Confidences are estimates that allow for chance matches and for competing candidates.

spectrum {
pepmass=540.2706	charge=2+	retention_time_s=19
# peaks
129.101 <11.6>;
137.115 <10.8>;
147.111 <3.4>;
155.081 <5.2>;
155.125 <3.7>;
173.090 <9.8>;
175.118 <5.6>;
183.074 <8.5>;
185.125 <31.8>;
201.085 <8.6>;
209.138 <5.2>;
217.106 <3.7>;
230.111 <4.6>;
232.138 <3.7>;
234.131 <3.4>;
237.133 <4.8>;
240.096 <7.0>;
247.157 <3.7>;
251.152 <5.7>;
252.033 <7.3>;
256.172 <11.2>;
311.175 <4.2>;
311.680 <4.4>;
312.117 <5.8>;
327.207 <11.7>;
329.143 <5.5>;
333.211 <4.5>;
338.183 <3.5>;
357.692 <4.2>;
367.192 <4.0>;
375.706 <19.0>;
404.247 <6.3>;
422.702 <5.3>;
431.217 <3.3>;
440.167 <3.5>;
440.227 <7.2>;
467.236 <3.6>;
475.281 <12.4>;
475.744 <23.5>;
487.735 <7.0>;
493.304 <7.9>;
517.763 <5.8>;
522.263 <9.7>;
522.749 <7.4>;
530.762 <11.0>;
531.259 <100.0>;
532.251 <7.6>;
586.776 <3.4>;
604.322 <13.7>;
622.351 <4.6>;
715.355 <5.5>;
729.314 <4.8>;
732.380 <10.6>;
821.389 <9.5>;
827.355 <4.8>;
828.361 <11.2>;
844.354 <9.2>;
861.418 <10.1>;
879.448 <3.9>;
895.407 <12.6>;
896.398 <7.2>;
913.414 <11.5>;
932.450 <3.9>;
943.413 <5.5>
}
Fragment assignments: 173.090 -> a2, 183.074 -> b2-H2O, 185.125 -> y1, 201.085 -> b2, 247.157 -> y4++, 311.680 -> y5++, 312.117 -> b3-H2O, 329.143 -> int AEQ, 367.192 -> y6-NH3++, 375.706 -> y6++, 431.217 -> y7-H2O++, 440.227 -> y7++, 467.236 -> y8-NH3++, 475.744 -> y8++, 493.304 -> y4, 531.259 -> precursor-H2O++, 622.351 -> y5, 879.448 -> y7, 895.407 -> b8
Putative IDs:
1. EAEQEAAR[Label:13C(6)15N(4)]R[Label:13C(6)15N(4)]: 99%
Molecular formula: C29[13C]12H70N8[15N]8O17
Precursor mass error: -0.3 ppm
Explained intensity: 46%
Bonds covered: 6 of 8
From protein: Plectin (PLEC, Q15149)
Residues: 2278-2286
Observed mass: 1078.527 Da
Residues whose order the peaks leave open: A6-R8

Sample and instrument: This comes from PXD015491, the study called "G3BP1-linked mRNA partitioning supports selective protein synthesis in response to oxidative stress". Biological source: Homo sapiens. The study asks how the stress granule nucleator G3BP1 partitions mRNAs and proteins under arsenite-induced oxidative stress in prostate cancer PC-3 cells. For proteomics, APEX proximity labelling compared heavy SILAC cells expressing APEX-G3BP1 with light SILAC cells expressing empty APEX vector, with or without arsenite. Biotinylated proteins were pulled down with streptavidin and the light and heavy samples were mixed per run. Experimental condition: strain: PC-3; material: cells; extract: streptavidin pull-down of APEX-biotinylated proteins; silac mix: light empty-vector APEX control and heavy APEX-G3BP1. The proteins had been digested by trypsin. Mass spectrometer Orbitrap Fusion Lumos, fragmentation HCD.